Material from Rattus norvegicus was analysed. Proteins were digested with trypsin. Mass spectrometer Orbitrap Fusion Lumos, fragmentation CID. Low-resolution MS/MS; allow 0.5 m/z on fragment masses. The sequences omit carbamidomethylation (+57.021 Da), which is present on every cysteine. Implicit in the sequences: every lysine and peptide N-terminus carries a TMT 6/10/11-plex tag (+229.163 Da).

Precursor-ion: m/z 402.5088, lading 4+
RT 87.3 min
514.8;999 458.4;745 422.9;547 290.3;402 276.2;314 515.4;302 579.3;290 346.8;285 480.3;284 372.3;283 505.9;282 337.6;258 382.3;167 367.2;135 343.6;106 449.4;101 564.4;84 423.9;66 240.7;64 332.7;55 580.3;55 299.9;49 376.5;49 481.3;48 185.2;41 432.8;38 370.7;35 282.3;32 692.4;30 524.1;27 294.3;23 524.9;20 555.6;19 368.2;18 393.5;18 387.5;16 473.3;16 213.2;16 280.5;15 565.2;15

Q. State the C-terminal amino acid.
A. Lysine, written K.

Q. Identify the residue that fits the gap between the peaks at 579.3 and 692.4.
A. The match is leucine or isoleucine (L/I): gap 113.1, residue mass 113.1.

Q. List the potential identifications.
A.
- HIVIATGGRPK, 99%

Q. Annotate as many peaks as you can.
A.
  514.8 y8^2+
  458.4 y7^2+
  422.9 y6^2+
  290.3 b3^2+
  579.3 b3
  346.8 b4^2+
  480.3 b2
  372.3 y5^2+
  505.9 y8-H2O^2+
  382.3 b5^2+
  367.2 b1
  343.6 y8^3+ or y4^2+
  449.4 y7-H2O^2+
  564.4 y9^2+
  240.7 b2^2+
  580.3 b3 iso1
  481.3 b2 iso1
  432.8 b6^2+
  282.3 y6^3+
  692.4 b4
  368.2 b1 iso1

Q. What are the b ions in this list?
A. b1, b2, b3, b4, b5 and b6.

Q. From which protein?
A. Thioredoxin reductase 2, mitochondrial (Txnrd2, Q9Z0J5), residues 185 to 195.

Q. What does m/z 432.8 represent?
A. m/z 432.8 = b6^2+; the first 6 residues (HIVIAT), charge 2+.

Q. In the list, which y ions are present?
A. y5, y6, y7, y8 and y9.